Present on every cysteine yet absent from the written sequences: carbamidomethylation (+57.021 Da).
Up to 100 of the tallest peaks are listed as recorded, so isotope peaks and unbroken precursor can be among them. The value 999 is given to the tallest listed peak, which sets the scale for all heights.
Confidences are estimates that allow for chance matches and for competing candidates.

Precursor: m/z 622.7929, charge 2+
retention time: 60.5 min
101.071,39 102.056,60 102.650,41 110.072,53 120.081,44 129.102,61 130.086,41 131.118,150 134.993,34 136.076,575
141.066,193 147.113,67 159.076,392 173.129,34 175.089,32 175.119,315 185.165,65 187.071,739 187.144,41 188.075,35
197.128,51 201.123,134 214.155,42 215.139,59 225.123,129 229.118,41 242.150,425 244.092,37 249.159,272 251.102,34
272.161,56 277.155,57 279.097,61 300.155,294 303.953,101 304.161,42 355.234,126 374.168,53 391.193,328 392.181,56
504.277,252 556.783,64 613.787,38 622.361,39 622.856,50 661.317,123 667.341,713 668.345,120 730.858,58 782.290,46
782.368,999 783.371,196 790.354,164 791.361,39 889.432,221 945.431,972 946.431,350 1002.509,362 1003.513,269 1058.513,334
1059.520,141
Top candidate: GELYDYISER [near certain]
Modified residues: none; Calculated mass: 1243.5721 Da; Error: -0.7 ppm; Explained intensity: 70%; Bond coverage: 8 of 9; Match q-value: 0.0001; Protein's organism: Mus musculus; Residues whose order the peaks leave open: G1-E2
Peak labels: 102.056 [Imm-E], 136.076 [Imm-Y], 159.076 [a2], 173.129 [int(IS-CO)], 175.119 [y1], 187.071 [b2], 188.075 [b2 M+1], 201.123 [int(IS)], 249.159 [int(LY-CO)], 251.102 [int(YD-CO)], 272.161 [a3], 277.155 [int(LY)], 279.097 [int(YD)], 300.155 [b3], 304.161 [y2], 374.168 [y3-NH3], 391.193 [y3], 392.181 [int(LYD)], 504.277 [y4], 613.787 [parent-H2O++], 667.341 [y5], 668.345 [y5 M+1], 782.368 [y6], 783.371 [y6 M+1], 945.431 [y7], 946.431 [y7 M+1], 1058.513 [y8], 1059.520 [y8 M+1]

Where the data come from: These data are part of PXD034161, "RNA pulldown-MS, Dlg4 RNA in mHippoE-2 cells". The sample was prepared from Mus musculus. The digestion used trypsin. The instrument was Q Exactive HF.